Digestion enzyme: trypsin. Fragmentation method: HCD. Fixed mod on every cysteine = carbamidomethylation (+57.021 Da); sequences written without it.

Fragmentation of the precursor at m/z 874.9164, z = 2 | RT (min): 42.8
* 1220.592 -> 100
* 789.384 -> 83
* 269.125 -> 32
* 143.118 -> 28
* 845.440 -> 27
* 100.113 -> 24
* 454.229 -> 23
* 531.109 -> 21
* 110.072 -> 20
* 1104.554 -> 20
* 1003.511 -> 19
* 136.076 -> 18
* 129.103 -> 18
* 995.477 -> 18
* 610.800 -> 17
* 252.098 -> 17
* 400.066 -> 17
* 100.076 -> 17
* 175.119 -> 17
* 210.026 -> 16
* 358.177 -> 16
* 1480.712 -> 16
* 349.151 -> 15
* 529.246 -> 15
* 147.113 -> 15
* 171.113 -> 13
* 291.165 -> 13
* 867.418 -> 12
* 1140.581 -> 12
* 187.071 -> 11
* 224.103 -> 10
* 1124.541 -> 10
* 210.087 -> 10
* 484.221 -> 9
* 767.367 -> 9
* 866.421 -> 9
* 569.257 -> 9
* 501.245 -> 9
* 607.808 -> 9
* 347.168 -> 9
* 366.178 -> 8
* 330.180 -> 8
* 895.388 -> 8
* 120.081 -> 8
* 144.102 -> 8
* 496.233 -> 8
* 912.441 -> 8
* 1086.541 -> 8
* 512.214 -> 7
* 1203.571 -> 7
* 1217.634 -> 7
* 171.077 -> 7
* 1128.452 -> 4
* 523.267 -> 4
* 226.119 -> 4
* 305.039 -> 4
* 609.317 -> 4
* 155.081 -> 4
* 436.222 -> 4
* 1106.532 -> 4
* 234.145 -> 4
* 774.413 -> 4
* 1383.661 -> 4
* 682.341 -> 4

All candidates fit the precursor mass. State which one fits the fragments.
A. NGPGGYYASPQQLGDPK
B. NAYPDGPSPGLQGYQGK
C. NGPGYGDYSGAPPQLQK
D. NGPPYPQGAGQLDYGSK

Answer: D

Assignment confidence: high
Labelled peaks: 129.103 [y1-H2O+], 136.076 [immonium Y], 147.113 [y1+], 155.081 [internal GP], 226.119 [internal PQ], 234.145 [y2+], 252.098 [b3-NH3+], 269.125 [b3+], 291.165 [y3+], 349.151 [b4-NH3+], 358.177 [internal PPY], 366.178 [b4+], 436.222 [y4-H2O+], 454.229 [y4+], 501.245 [a5+], 512.214 [b5-NH3+], 529.246 [b5+], 569.257 [y5+], 610.800 [y12++], 682.341 [y6+], 789.384 [y15++], 867.418 [y8+], 995.477 [y10+], 1203.571 [y12-NH3+], 1220.592 [y12+], 1383.661 [y13+], 1480.712 [y14+]